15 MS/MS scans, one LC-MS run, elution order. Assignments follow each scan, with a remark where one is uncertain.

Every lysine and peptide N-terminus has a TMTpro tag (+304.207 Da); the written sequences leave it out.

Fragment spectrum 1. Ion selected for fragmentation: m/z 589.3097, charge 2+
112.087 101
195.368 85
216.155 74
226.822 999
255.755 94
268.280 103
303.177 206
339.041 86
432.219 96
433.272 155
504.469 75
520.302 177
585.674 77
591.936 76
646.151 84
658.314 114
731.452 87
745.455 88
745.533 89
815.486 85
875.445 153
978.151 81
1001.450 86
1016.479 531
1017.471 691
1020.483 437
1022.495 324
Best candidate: QSPEEQR
Probability: 55%
Assigned peaks:
- y2, 303.177
- y3, 432.219
- y5, 658.314
- b1, 433.272
- b2, 520.302
- b5, 875.445
- imm. R-NH3, 112.087

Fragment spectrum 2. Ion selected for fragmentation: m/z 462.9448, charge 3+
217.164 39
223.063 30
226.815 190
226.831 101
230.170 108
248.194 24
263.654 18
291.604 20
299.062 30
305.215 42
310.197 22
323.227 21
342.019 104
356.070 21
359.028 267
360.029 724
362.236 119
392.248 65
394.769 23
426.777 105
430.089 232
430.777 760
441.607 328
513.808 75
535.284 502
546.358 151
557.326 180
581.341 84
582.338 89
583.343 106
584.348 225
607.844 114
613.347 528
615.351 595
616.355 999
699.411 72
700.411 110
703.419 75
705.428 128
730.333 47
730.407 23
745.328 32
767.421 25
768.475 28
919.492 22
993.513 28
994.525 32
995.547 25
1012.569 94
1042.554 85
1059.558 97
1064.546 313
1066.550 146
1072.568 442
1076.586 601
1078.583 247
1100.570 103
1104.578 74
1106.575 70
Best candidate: unassigned

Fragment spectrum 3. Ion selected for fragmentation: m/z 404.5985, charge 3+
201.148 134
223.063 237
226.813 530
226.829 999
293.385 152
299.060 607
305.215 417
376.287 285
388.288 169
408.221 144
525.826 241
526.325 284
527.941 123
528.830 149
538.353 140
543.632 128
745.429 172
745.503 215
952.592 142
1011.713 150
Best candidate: no reliable match

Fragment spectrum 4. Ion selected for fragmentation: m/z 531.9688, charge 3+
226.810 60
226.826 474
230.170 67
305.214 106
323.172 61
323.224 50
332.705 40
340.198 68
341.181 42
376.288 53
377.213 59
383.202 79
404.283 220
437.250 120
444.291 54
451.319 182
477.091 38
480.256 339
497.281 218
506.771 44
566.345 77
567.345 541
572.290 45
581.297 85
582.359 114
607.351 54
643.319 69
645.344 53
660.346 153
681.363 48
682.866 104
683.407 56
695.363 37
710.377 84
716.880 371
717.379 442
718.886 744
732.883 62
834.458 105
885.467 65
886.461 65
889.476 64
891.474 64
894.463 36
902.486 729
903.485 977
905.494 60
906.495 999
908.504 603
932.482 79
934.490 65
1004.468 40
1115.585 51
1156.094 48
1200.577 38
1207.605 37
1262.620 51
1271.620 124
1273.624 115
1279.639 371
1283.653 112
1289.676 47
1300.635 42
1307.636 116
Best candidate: RYEGTTMK
Probability: 60%
Assigned peaks:
- y1, 451.319
- y2, 582.359
- y3, 683.407
- b3^2, 377.213
- b6^2, 506.771
- b7^2, 572.290
- b2-NH3, 607.351
- b5-NH3, 894.463
- tag ion, 305.214

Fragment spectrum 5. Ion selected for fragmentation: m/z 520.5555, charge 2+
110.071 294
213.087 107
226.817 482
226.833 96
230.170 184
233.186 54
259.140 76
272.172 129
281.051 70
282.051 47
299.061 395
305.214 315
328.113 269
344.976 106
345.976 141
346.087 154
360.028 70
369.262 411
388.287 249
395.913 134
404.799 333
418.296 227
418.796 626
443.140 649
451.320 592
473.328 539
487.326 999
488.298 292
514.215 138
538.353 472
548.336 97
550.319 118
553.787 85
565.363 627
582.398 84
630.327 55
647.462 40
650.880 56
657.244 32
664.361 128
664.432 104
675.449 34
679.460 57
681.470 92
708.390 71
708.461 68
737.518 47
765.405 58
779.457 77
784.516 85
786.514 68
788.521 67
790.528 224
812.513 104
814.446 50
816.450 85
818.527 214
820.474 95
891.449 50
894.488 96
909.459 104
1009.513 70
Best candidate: not identified

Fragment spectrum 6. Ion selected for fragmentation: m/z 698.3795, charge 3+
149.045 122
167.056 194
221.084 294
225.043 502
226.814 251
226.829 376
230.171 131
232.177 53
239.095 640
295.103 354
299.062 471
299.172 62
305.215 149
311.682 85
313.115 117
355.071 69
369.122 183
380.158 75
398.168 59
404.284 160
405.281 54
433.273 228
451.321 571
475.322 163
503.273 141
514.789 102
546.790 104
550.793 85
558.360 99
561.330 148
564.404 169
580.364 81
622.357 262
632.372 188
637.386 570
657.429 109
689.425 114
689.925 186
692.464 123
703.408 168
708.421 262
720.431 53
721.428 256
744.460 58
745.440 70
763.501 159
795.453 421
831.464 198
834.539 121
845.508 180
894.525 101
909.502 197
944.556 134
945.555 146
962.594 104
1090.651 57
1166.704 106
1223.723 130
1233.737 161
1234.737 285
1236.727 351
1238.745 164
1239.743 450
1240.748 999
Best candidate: none found
Part of the spectrum fits: QQAAQLK (2+, m/z 697.93): y1 451.321, b2 561.330, y2 564.404, b3 632.372, y3 692.464, b4 703.408, y4 763.501, b5 831.464, y5 834.539, y6 962.594

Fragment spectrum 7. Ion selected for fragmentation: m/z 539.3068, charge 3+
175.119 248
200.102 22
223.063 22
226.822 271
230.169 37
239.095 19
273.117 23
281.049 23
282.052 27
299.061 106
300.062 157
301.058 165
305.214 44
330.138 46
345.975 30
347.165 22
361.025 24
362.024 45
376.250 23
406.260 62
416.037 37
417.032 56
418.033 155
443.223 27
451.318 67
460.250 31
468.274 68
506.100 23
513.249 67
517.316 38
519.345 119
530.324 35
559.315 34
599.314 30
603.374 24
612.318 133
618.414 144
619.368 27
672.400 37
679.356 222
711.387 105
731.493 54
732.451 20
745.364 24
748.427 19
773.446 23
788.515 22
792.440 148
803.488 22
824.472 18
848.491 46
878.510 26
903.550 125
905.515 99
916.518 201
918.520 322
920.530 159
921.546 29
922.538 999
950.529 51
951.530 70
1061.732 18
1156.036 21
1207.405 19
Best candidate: TGTDLIVVGSHGR
Probability: 95%
Assigned peaks:
- y1, 175.119
- y5, 513.249
- y6, 612.318
- y7, 711.387
- y8, 824.472
- b1, 406.260
- b4, 679.356
- b5, 792.440
- b6, 905.515
- y9-NH3, 920.530
- tag ion, 305.214

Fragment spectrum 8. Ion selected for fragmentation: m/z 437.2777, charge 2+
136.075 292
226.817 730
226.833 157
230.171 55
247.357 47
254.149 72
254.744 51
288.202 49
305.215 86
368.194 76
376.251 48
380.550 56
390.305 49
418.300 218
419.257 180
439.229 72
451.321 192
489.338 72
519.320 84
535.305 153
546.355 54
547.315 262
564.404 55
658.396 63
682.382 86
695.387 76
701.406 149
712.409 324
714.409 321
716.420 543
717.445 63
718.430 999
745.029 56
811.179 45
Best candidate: not identified

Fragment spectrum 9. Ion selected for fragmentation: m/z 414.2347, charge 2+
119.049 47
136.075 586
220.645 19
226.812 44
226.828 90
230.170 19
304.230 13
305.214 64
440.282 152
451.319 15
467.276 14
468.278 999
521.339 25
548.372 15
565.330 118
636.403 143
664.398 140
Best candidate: not identified

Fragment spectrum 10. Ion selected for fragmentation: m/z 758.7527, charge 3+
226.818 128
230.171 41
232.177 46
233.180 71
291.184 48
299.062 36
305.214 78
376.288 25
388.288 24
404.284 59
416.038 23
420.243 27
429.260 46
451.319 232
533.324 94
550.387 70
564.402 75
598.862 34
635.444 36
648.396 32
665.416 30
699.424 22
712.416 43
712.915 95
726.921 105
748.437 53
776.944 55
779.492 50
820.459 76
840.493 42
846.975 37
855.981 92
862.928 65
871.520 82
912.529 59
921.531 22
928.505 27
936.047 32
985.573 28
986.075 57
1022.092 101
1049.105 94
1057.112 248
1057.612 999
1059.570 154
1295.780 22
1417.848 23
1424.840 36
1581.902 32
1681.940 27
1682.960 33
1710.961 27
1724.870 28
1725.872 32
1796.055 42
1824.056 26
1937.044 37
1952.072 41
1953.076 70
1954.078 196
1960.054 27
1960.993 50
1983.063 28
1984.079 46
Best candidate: DTSRPIQMNVYDVK
Probability: 45%
Assigned peaks:
- y1, 451.319
- y2, 550.387
- y3, 665.416
- b1, 420.243
- b12, 1724.870
- b12^2, 862.928
- y3-NH3, 648.396
- tag ion, 305.214
- b12 13C, 1725.872

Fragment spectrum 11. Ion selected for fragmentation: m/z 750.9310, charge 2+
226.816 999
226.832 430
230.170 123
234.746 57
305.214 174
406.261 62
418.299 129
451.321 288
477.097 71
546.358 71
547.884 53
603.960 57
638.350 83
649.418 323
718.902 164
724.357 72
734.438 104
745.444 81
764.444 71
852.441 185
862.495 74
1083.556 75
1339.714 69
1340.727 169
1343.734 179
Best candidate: LGFDDPTK
Probability: 65%
Assigned peaks:
- y1, 451.321
- y3, 649.418
- y4, 764.444
- y7, 1083.556
- b1, 418.299
- b5, 852.441
- tag ion, 305.214

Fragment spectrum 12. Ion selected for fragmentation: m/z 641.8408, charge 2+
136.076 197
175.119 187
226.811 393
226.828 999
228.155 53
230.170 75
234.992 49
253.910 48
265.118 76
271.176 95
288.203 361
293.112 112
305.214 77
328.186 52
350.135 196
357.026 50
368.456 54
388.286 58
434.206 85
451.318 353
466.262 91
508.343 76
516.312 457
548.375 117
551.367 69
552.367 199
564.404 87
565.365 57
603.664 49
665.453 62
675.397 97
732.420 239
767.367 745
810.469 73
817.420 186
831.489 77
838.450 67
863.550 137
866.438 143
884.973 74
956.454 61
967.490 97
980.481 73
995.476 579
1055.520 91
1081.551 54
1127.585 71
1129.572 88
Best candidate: unassigned

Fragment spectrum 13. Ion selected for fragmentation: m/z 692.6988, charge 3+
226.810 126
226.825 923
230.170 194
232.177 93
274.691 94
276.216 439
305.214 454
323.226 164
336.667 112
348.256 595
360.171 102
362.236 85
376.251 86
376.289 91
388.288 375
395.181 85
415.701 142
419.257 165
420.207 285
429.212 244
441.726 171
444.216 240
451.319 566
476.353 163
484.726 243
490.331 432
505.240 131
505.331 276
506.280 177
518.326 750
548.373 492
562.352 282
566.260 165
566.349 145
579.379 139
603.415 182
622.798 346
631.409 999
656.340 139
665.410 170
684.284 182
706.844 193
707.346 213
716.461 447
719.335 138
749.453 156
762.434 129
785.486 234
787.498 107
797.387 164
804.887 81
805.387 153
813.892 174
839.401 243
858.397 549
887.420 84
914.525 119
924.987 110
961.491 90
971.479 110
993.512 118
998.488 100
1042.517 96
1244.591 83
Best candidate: unassigned

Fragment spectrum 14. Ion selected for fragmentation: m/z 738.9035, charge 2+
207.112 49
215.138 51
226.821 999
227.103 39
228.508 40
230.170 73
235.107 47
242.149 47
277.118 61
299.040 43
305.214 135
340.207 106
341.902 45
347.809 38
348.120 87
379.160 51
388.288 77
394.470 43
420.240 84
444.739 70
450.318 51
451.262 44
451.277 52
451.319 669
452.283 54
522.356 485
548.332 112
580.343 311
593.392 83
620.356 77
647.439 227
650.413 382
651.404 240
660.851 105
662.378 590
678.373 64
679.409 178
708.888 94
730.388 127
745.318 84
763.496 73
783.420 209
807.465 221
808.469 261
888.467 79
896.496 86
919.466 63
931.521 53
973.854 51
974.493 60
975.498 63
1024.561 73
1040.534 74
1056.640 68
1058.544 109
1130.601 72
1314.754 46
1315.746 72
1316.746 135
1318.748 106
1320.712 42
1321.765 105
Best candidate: no confident match

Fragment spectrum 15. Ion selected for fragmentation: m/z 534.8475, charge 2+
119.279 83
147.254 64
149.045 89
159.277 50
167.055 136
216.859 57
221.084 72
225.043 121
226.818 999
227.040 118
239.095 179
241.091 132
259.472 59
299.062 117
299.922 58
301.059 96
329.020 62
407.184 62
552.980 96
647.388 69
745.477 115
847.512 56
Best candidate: none found

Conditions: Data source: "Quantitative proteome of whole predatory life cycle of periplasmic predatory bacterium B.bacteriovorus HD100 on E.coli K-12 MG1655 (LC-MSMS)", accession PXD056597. Source species: Bdellovibrio bacteriovorus HD100. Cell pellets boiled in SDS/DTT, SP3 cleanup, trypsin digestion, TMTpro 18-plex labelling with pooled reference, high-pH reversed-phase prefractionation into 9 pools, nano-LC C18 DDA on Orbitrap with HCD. Experimental condition: strain: HD100 and K-12 MG1655; material: cell pellet; genotype: wild type; medium: Ca/HEPES buffer. Peptides were generated by digestion with trypsin. The measurements were made on Orbitrap Fusion Lumos.